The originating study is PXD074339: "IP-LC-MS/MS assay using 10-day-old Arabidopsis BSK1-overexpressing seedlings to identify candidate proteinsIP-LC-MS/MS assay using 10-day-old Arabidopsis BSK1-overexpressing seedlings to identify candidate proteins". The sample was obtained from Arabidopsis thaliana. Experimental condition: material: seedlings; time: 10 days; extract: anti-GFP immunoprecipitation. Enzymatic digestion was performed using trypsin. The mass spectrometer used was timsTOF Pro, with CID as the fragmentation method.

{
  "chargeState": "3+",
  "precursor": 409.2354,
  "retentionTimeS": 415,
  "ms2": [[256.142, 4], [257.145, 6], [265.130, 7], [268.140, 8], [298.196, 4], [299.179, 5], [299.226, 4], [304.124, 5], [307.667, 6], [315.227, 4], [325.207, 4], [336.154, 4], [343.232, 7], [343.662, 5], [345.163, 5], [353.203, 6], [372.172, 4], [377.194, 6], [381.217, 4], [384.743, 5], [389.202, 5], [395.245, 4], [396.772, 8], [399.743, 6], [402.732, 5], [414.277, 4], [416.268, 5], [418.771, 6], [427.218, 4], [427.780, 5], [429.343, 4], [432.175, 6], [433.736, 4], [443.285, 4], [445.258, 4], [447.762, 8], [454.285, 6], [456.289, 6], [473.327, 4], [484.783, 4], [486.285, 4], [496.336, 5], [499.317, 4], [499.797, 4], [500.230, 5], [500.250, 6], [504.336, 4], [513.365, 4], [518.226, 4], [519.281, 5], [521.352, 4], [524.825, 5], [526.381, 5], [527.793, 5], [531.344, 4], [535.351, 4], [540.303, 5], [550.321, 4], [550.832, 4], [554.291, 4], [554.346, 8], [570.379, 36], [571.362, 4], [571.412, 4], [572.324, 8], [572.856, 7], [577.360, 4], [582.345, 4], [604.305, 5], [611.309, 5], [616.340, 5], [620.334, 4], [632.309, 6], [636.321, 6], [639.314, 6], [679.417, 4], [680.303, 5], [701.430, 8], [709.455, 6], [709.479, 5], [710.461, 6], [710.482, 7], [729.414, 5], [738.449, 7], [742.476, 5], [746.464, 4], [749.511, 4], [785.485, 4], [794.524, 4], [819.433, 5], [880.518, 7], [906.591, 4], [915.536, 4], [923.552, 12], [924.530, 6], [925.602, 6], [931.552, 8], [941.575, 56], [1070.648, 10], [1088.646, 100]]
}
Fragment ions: {"y3 +IK(cam)R": 473.327, "y4 +P": 570.379, "y6^2+ +QR": 427.780, "y7 +S": 941.575, "y8 +F": 1088.646, "b3 +HFS": 372.172, "b4 +Q": 500.230, "b6^2+ +RP": 377.194, "b7^2+ +I": 433.736, "y5-NH3": 709.455, "y8-H2O": 1070.648, "b5-NH3": 639.314, "a2": 257.145}
Match: HFSQRPIK(cam)R 70%